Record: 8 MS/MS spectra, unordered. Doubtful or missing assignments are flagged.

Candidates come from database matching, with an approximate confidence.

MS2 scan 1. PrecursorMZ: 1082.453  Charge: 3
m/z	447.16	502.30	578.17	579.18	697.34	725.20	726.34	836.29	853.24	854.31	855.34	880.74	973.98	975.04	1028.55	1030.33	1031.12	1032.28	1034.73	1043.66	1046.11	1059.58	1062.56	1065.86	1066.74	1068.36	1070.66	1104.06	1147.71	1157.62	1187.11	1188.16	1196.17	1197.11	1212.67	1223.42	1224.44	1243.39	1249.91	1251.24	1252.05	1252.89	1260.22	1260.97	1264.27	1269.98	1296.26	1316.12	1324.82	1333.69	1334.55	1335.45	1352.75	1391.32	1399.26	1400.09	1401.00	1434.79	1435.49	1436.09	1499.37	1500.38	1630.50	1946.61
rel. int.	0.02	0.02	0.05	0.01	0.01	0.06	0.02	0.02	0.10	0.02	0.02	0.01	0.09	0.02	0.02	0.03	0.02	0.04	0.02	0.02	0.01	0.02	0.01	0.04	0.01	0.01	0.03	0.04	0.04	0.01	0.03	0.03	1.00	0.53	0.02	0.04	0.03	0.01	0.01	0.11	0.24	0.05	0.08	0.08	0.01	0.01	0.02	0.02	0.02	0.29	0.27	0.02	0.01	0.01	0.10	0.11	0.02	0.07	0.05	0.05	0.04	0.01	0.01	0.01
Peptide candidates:
1. C(mmts)PEAMFQPSFLGMESC(triox)GIHETTYNSIMK - very low
Observed mass: 3244.337 Da
Ion assignments: 447.16 (b4); 578.17 (b5); 579.18 (b5+i); 725.20 (b6); 726.34 (b6+i); 853.24 (b7); 854.31 (b7+i); 1223.42 (y10); 1224.44 (y10+i); 1252.05 (y22-18^2); 1260.97 (y22^2); 1400.09 (y24^2); 1436.09 (y25^2)

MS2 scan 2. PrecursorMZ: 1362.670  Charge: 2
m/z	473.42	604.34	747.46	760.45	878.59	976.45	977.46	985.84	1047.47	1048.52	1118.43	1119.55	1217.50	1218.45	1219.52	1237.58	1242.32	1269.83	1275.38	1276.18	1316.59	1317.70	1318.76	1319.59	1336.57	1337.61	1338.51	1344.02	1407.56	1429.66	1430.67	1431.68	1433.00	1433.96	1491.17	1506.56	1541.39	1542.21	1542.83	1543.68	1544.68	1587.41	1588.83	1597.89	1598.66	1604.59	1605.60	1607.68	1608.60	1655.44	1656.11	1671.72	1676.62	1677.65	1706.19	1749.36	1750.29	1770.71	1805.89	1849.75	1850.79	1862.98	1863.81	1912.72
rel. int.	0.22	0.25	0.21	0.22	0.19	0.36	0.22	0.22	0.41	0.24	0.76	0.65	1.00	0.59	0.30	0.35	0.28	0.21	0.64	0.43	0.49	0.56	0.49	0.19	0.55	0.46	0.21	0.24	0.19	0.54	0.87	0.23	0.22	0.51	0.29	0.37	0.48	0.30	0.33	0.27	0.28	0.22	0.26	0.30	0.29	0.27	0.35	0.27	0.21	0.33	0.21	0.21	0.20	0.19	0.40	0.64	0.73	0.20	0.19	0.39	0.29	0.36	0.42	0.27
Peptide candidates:
1. N(deam)MITGASMMDGAILVVAATDGVMPQTK as its M+1 isotope - fairly high
Modified residues: deamidation on N1; Protein: Elongation factor Tu (BEMITA_LOCUS9145, A0A9P0F3I3); Taxon: Bemisia tabaci; Observed mass: 2723.325 Da (M+1 peak)
Ion assignments: 604.34 (y5); 760.45 (y7); 976.45 (y9); 977.46 (y9+i); 1047.47 (y10); 1048.52 (y10+i); 1118.43 (y11); 1119.55 (y11+i); 1217.50 (y12); 1218.45 (y12+i); 1316.59 (y13); 1407.56 (b14); 1429.66 (y14); 1506.56 (b15); 1542.83 (y15); 1543.68 (y15+i); 1605.60 (b16); 1676.62 (b17); 1677.65 (b17+i)

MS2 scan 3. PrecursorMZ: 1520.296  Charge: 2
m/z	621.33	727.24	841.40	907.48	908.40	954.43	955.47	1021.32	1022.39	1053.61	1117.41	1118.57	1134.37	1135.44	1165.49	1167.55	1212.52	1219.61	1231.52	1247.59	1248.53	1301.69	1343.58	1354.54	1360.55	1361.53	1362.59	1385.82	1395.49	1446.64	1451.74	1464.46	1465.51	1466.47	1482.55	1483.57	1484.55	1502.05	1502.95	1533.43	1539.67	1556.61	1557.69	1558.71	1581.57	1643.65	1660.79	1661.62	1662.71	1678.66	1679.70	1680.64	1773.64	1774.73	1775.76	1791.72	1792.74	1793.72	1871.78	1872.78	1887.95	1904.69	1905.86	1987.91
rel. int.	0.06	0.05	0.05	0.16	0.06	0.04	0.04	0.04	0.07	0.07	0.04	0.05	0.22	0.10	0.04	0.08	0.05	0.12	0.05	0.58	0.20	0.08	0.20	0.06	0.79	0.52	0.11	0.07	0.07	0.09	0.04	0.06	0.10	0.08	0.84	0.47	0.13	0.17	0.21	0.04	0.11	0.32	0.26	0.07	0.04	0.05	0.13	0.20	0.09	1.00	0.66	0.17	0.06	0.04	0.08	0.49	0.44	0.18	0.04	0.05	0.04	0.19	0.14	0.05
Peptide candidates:
1. HIADLAGNDNIILPVPAFNVINGGSHAGNK as its M+1 isotope - medium
2. HIADLAGNDN(deam)IILPVPAFNVINGGSHAGNK - very low
3. HIADLAGN(deam)DNIILPVPAFNVINGGSHAGNK - very low
Protein: Enolase (BEMITA_LOCUS13484, A0A7S5HG60); Taxon: Bemisia tabaci; Observed mass: 3038.577 Da (M+1 peak)
Ion assignments (best match): 621.33 (b6); 727.24 (y8); 841.40 (y9); 907.48 (b9); 908.40 (b9+i); 954.43 (y10); 1021.32 (b10); 1053.61 (y11); 1117.41 (b11-17); 1134.37 (b11); 1135.44 (b11+i); 1167.55 (y12); 1219.61 (a12); 1247.59 (b12); 1248.53 (b12+i); 1301.69 (y26^2); 1343.58 (b13-17); 1360.55 (b13); 1361.53 (b13+i); 1446.64 (b29^2); 1464.46 (y15-18); 1465.51 (y15-17); 1466.47 (y15-17+i); 1482.55 (y15); 1483.57 (y15+i); 1539.67 (b15-17); 1556.61 (b15); 1557.69 (b15+i); 1581.57 (y16); 1660.79 (y17-18); 1661.62 (y17-17); 1662.71 (y17-17+i); 1678.66 (y17); 1679.70 (y17+i); 1773.64 (y18-18); 1791.72 (y18); 1792.74 (y18+i); 1871.78 (b18); 1872.78 (b18+i); 1887.95 (y19-17); 1904.69 (y19); 1905.86 (y19+i)

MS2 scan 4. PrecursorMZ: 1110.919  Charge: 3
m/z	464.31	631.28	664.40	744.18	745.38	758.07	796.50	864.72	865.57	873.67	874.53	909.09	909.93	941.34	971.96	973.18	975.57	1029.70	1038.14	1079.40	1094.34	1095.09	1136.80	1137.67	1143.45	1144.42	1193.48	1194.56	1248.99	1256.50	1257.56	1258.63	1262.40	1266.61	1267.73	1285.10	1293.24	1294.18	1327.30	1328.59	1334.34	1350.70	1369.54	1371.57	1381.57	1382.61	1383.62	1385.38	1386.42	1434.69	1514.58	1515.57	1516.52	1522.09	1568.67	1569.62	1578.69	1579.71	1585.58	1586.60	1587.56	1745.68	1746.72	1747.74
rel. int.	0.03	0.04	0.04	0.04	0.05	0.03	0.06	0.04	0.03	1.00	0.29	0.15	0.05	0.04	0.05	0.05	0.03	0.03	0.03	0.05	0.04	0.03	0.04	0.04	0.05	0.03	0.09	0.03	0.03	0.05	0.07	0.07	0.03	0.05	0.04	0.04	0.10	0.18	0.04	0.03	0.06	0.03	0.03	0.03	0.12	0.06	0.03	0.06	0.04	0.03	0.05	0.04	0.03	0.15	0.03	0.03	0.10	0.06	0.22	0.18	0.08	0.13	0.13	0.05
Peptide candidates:
1. LVNEKELDAMLEEAPGPIN(deam)FTQLLSLFAAR - low
2. LVNEKELDAMLEEAPGPINFTQ(deam)LLSLFAAR - very low
Protein: EF-hand domain-containing protein (BEMITA_LOCUS13021, A0A9P0FA61); Taxon: Bemisia tabaci; Observed mass: 3329.735 Da
Ion assignments (best match): 873.67 (y16^2); 909.09 (y17^2); 941.34 (b8); 975.57 (b18^2); 1094.34 (y20^2); 1143.45 (b10); 1144.42 (b10+i); 1256.50 (b11); 1266.61 (y11); 1267.73 (y11+i); 1381.57 (y12); 1382.61 (y12+i); 1385.38 (b12); 1386.42 (b12+i); 1514.58 (b13); 1515.57 (b13+i); 1568.67 (b14-17); 1578.69 (b29^2); 1585.58 (b14); 1586.60 (b14+i); 1745.68 (y16); 1746.72 (y16+i)

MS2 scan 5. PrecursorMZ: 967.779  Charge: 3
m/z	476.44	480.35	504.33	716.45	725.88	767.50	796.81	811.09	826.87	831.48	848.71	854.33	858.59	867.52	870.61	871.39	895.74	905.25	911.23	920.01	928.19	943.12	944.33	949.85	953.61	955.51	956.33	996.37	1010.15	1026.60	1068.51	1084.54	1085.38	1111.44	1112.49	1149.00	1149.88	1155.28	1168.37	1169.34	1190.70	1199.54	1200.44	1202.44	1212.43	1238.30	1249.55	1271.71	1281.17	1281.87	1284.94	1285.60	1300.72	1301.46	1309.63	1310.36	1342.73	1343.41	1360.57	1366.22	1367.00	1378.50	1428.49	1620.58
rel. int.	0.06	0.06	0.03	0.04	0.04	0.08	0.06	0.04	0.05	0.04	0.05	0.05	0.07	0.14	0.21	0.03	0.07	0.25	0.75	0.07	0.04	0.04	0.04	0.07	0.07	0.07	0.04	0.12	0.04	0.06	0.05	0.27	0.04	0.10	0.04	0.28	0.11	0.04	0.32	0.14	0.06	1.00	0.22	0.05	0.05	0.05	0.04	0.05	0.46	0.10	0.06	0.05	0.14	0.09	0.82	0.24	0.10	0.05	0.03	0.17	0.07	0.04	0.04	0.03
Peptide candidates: unidentified
Observed mass: 2900.315 Da

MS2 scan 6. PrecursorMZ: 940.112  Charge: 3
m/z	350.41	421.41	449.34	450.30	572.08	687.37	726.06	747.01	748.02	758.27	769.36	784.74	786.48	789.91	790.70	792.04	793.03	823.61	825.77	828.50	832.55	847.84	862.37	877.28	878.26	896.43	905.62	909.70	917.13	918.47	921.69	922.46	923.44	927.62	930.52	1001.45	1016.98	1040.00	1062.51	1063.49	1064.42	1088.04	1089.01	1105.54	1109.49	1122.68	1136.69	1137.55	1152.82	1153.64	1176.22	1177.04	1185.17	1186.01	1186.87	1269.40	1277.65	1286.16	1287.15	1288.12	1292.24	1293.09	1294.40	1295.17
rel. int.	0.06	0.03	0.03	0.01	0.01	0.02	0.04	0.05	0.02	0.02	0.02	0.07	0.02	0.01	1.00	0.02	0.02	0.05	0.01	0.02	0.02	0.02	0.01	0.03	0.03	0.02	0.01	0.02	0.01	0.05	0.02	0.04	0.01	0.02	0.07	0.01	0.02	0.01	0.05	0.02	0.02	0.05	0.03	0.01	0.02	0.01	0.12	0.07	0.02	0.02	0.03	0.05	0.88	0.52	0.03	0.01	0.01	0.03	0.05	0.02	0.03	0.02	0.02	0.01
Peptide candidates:
1. SFDVPPPPM(ox)EPDHKYYDVIVNDAR as its M+1 isotope - high
Modified residues: oxidation on M9; Protein: Phosphoglycerate mutase (BEMITA_LOCUS7325, A0A7S5HG58); Taxon: Bemisia tabaci; Observed mass: 2817.314 Da (M+1 peak)
Ion assignments: 449.34 (b4); 747.01 (y12^2); 769.36 (y7-17); 790.70 (y20^3); 1088.04 (y18^2); 1136.69 (y19^2); 1185.17 (y20^2); 1292.24 (y22^2)

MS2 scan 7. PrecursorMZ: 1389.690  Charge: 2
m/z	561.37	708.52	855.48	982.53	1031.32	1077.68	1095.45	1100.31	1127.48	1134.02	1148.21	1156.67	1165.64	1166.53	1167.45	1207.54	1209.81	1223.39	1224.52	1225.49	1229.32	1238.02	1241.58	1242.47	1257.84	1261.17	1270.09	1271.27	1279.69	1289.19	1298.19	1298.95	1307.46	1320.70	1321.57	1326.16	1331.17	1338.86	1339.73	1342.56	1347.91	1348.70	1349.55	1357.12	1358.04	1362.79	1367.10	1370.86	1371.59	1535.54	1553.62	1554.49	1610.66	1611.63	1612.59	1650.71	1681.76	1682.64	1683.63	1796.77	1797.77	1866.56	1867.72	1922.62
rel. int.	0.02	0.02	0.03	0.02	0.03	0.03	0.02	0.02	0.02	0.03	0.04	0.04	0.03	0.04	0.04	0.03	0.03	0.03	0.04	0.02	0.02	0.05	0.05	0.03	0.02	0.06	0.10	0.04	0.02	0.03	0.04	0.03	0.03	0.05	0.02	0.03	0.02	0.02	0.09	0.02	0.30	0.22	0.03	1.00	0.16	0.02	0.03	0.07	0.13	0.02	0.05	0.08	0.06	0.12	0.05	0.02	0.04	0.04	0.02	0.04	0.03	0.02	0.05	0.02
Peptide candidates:
1. HTGPGILSM(ox)ANAGPNTN(deam)GSQFFITTVK as its M+1 isotope - medium
2. HTGPGILSM(ox)AN(deam)AGPNTNGSQFFITTVK as its M+1 isotope - very low
Observed mass: 2777.365 Da (M+1 peak)
Ion assignments (best match): 855.48 (y7); 1095.45 (b11); 1127.48 (y10); 1166.53 (b12); 1167.45 (b12+i); 1223.39 (b13); 1224.52 (y11-18); 1241.58 (y24^2); 1242.47 (y11); 1270.09 (y25^2); 1535.54 (b16); 1611.63 (y15); 1612.59 (y15+i); 1650.71 (b17); 1682.64 (y16); 1683.63 (y16+i); 1796.77 (y17); 1797.77 (y17+i); 1867.72 (y18); 1922.62 (b20)

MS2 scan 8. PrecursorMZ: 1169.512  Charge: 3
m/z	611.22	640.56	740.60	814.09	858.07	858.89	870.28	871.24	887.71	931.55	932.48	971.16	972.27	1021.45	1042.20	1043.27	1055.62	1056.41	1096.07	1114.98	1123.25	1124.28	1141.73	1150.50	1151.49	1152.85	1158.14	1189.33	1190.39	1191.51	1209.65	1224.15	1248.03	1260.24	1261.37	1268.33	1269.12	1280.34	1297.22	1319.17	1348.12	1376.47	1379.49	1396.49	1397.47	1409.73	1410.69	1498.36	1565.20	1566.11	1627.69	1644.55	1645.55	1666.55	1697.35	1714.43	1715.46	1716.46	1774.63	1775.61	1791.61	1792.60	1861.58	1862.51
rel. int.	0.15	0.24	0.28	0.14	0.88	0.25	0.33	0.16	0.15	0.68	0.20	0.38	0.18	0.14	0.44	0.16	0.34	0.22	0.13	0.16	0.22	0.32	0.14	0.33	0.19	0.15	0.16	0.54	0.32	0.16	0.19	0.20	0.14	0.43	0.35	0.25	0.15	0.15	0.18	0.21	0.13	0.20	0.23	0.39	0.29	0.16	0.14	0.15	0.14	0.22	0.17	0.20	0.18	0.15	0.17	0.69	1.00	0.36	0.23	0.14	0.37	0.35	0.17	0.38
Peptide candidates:
1. Q(deam)TFPGHESDINAVTFFPNGWAFATGSDDATC(mmts)R - low
2. QTFPGHESDINAVTFFPNGWAFATGSDDATC(mmts)R as its M+1 isotope - very low
3. QTFPGHESDINAVTFFPN(deam)GWAFATGSDDATC(mmts)R - very low
4. QTFPGHESDIN(deam)AVTFFPNGWAFATGSDDATC(mmts)R - very low
Protein: Heterotrimeric guanine nucleotide-binding protein beta subunit (BEMITA_LOCUS1503, M1MER8); Taxon: Bemisia tabaci; Observed mass: 3505.514 Da
Ion assignments (best match): 858.07 (y16^2); 870.28 (y8); 871.24 (y8+i); 887.71 (b16-18^2); 931.55 (y17^2); 971.16 (y9); 1042.20 (y10); 1043.27 (y10+i); 1055.62 (y19^2); 1114.98 (b20-18^2); 1124.28 (b20^2); 1150.50 (b21-18^2); 1189.33 (y11); 1190.39 (y11+i); 1260.24 (y12); 1261.37 (y12+i); 1268.33 (b23^2); 1280.34 (b12-18); 1319.17 (b24^2); 1379.49 (b13-18); 1498.36 (b14); 1565.20 (y29^2); 1666.55 (b31^2); 1714.43 (y16); 1774.63 (b16-18); 1775.61 (b16-18+i); 1861.58 (y17)

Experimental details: Taxon: Bemisia tabaci. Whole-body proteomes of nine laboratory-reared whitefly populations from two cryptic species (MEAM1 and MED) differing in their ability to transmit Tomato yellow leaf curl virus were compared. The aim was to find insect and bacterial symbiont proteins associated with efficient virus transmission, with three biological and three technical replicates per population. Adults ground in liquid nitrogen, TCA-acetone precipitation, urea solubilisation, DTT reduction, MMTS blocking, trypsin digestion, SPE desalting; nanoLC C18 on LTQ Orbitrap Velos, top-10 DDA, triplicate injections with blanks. The sample: material: whole adult insects; medium: cotton seedlings. Digest: trypsin. Measurements were performed with LTQ Orbitrap Velos as the instrument. Fragment masses are of low resolution, good to about 0.5 m/z.